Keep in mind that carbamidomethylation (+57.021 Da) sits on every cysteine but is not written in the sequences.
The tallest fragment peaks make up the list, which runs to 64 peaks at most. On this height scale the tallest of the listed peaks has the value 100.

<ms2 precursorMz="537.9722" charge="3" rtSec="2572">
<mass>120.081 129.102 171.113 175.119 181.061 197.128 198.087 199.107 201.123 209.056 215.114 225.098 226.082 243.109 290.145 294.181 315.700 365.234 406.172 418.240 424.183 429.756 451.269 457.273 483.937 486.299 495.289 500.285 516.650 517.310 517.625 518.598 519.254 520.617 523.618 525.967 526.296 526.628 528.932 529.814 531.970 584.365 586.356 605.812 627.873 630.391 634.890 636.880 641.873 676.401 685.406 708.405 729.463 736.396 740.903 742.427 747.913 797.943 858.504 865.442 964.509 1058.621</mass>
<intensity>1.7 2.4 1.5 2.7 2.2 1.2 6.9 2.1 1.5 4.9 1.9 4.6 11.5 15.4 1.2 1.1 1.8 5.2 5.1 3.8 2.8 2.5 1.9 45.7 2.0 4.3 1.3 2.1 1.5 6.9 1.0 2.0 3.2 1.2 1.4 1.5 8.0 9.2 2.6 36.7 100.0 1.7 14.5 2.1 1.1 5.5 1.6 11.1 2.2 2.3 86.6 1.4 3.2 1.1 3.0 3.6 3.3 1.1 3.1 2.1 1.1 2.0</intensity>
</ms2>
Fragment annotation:
y1	175.119
y2	290.145
y3	418.240
y4	517.310
y5	630.391
y5^2+	315.700
y6	729.463
y6^2+	365.234
y7	858.504
y7^2+	429.756
y8^2+	486.299
y9	1058.621
y9^2+	529.814
y10^2+	586.356
y11^2+	636.880
y12^2+	685.406
y12^3+	457.273
y13^2+	742.427
y13^3+	495.289
b2	243.109
y4-NH3	500.285
y11-H2O^2+	627.873
y12-H2O^2+	676.401
b2-H2O	225.098
b2-NH3	226.082
b4-NH3	424.183
b7-H2O	736.396
b8-H2O	865.442
b9-H2O	964.509
a2	215.114
parent-H2O^3+	531.970
int(PT-CO)	171.113
int(PT)	199.107
int(IS)	201.123
Suggested sequence: QNPTISLEVLVKDR
Probability: 0.99
Share of listed intensity explained: 84% | Bonds covered: 13 of 13 | Measured neutral mass: 1610.895 Da

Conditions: Recorded for this sample: run type: standard. Fragmentation used: HCD. Origin: chemical peptide synthesis.